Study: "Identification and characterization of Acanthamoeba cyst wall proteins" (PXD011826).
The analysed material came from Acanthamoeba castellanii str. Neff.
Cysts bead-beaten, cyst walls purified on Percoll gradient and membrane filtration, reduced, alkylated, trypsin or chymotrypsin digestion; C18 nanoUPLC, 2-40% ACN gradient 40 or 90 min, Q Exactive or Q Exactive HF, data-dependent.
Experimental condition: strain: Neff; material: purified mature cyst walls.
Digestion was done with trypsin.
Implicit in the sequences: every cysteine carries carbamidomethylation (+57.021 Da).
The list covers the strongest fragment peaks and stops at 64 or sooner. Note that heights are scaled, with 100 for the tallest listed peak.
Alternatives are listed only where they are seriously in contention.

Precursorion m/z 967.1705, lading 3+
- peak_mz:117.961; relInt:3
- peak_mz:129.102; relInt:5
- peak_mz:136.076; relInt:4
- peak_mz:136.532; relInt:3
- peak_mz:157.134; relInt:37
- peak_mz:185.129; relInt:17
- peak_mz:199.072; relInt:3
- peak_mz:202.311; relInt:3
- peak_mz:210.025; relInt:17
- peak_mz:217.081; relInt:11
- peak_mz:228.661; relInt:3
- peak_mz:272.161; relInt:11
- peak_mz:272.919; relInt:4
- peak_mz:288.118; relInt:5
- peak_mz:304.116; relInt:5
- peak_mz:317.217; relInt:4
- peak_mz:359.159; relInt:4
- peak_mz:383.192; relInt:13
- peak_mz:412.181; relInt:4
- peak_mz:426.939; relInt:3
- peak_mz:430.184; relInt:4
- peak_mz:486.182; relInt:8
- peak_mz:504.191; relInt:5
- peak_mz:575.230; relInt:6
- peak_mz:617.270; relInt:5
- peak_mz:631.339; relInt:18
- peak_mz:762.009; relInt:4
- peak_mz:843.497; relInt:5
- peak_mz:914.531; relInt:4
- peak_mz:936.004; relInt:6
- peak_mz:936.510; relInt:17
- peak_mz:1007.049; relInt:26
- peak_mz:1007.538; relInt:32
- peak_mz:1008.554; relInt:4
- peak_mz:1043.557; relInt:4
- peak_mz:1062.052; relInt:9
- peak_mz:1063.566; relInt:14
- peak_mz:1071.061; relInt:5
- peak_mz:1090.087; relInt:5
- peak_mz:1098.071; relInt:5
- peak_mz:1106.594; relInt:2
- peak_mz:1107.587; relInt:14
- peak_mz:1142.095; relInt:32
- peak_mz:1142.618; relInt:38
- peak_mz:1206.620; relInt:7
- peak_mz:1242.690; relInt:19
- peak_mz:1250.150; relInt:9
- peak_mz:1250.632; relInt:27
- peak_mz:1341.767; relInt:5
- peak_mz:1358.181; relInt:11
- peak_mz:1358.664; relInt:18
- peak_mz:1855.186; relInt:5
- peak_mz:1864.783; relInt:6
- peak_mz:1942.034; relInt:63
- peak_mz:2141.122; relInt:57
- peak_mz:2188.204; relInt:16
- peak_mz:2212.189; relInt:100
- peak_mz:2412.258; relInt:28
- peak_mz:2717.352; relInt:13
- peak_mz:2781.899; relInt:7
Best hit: AISESEAAQAAGETLEVAKEAIVGAADAVK
Est. probability: 0.99
Calculated monoisotopic mass: 2898.4822 Da
Precursor error: +2.6 ppm
Bonds covered: 17 of 29
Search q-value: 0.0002
Protein: RNA recognition motif domain containing protein (ACA1_235920, L8H0M8)
Protein positions: 212-241
Annotated peaks: y23 2212.19, y20 1942.03, y22 2141.12, a2 157.13, y24 2+ 1142.10, y25 2412.26, y21 2+ 1007.05, y13 1242.69, y7 631.34, b2 185.13, b4-H2O 383.19, b3 272.16, internal-SE 217.08, y28 2+ 1358.18, y22-H2O 2+ 1062.05, y26 2+ 1250.15, y25 2+ 1206.62, y19 2+ 936.00, y9 843.50, y1-H2O 129.10, y23-NH3 2+ 1098.07, y14 1341.77, y22 2+ 1071.06, internal-SES 304.12, b6 617.27, internal-SEA 288.12, y10 914.53, y11 1043.56, y3 317.22, internal-SE-H2O 199.07, y23 2+ 1106.59